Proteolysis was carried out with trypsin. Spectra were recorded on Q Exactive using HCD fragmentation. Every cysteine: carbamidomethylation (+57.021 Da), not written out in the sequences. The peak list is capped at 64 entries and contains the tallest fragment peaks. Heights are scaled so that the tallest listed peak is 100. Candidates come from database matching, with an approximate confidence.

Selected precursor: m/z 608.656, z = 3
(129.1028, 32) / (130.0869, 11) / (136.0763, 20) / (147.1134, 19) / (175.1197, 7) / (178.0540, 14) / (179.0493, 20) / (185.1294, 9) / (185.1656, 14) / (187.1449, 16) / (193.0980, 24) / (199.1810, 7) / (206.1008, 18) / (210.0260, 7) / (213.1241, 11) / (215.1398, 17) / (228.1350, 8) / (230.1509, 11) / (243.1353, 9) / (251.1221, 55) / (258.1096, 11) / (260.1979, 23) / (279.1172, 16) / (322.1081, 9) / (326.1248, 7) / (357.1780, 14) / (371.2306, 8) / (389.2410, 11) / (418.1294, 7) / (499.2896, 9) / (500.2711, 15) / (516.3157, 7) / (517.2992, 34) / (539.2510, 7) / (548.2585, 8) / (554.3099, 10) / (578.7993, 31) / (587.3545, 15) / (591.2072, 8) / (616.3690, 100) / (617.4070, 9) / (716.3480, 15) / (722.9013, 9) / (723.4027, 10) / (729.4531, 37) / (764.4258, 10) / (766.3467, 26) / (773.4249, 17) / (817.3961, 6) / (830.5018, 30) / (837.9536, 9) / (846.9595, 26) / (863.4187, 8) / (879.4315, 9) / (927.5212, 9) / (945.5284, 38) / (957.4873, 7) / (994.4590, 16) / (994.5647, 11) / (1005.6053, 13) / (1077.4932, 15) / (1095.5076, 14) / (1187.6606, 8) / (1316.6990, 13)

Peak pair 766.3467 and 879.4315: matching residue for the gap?
With a residue mass of 113.0841, leucine or isoleucine (L/I) matches the gap of 113.0848.

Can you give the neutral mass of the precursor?
With 1.00728 as the proton mass, (m/z − 1.00728) × 3 = 1822.946 Da.

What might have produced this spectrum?
MFTKEEIDTLVQEIK
Reliability: 0.99
Close rivals: none in contention

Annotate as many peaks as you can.
616.3690 [y5]; 251.1221 [a2]; 945.5284 [y8]; 729.4531 [y6]; 517.2992 [y4]; 129.1028 [y1-H2O]; 830.5018 [y7]; 846.9595 [y14(2+)]; 766.3467 [b6]; 260.1979 [y2]; 147.1134 [y1]; 215.1398 [internal TL]; 773.4249 [y13(2+)]; 187.1449 [internal TL-CO]; 994.4590 [b8]; 279.1172 [b2]; 1077.4932 [b9-H2O]; 500.2711 [y4-NH3]; 357.1780 [internal VQE]; 1095.5076 [b9]; 1316.6990 [y11]; 230.1509 [internal TK]; 130.0869 [y1-NH3]; 389.2410 [y3]; 258.1096 [internal QE]; 723.4027 [y12(2+) 13C]; 764.4258 [y13-H2O(2+)]; 879.4315 [b7]; 243.1353 [internal EI]; 927.5212 [y8-H2O]; 499.2896 [y4-H2O]; 837.9536 [y14-H2O(2+)]; 722.9013 [y12(2+)]; 1187.6606 [y10]; 548.2585 [b9(2+)]; 371.2306 [y3-H2O]; 228.1350 [internal VQ]; 539.2510 [b9-H2O(2+)]

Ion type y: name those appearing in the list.
y1, y2, y3, y4, y5, y6, y7, y8, y10, y11, y12, y13 and y14.

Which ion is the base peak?
That's y5 at m/z 616.3690, in other words the last 5 residues (VQEIK), charge 1+.

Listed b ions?
b2, b6, b7, b8 and b9.